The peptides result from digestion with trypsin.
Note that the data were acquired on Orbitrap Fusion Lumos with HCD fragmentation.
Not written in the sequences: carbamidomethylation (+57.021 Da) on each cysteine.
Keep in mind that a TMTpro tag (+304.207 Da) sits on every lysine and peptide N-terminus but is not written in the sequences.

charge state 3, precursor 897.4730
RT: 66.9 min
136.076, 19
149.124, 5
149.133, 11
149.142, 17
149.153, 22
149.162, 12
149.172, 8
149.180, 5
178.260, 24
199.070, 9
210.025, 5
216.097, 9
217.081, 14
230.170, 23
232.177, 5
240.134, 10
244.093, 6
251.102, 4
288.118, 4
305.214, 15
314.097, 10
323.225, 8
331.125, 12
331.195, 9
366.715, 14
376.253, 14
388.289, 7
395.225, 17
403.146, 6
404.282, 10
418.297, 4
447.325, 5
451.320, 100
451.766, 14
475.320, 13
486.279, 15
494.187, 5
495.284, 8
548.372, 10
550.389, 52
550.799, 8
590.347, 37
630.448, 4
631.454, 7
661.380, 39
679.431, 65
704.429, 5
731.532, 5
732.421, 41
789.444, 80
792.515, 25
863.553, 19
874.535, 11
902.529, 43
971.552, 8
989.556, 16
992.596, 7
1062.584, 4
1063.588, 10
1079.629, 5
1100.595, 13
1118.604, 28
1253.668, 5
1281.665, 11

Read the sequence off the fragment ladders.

Precursor neutral mass is 2689.397 Da (m/z 897.4730, charge state 3+).

For the y series, read from the C-terminus and start from water plus a proton (19.018):
y1 451.320: +432.302 = K(+304.21)
y2 550.389: +99.069 = V
y3 679.431: +129.042 = E
y4 792.515: +113.084 = L/I
y5 863.553: +71.038 = A
y6 992.596: +129.043 = E
y7 1079.629: +87.033 = S
Taking the last y ion from MH+ leaves 1610.78 = an open gap

Here is the b series, read from the N-terminus and starting from a proton (1.007):
b1 376.253: +375.246 = A with the terminal +304.21
b2 475.320: +99.067 = V
b3 590.347: +115.027 = perhaps D
b4 661.380: +71.033 = A
b5 732.421: +71.041 = A
b6 789.444: +57.023 = G
b7 902.529: +113.085 = L/I
b8 989.556: +87.027 = S
b9 1118.604: +129.048 = E
b10 1281.665: +163.061 = Y

b 1281.665 plus y 1079.629 differs from the neutral mass plus two protons by 330.12 = an open gap

From these steps alone: AV[115.027 Da]AAGLSEY[330.12 Da]SEALEVK. L stands for leucine or isoleucine, which have the same mass.

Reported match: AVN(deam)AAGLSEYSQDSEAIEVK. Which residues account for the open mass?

N(deam) weighs 115.027, for the gap of 115.027.
SQD weighs 330.118, for the gap of 330.12.
Whole peptide: calculated 2689.394 Da, measured 2689.397.

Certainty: near certain, 99%
Labelled peaks:
- 136.076: immonium Y
- 199.070: SE-H2O internal
- 216.097: SQ internal
- 217.081: SE internal
- 244.093: QD internal
- 251.102: YS internal
- 288.118: SEA internal
- 305.214: cleaved tag
- 331.125: SQD internal
- 376.253: b1
- 403.146: DSEA internal
- 447.325: a2
- 451.320: y1
- 475.320: b2
- 494.187: YSQD internal
- 550.389: y2
- 590.347: b3
- 661.380: b4
- 679.431: y3
- 704.429: a5
- 732.421: b5
- 789.444: b6
- 792.515: y4
- 863.553: y5
- 874.535: a7
- 902.529: b7
- 971.552: b8-H2O
- 989.556: b8
- 992.596: y6
- 1079.629: y7
- 1100.595: b9-H2O
- 1118.604: b9
- 1253.668: a10
- 1281.665: b10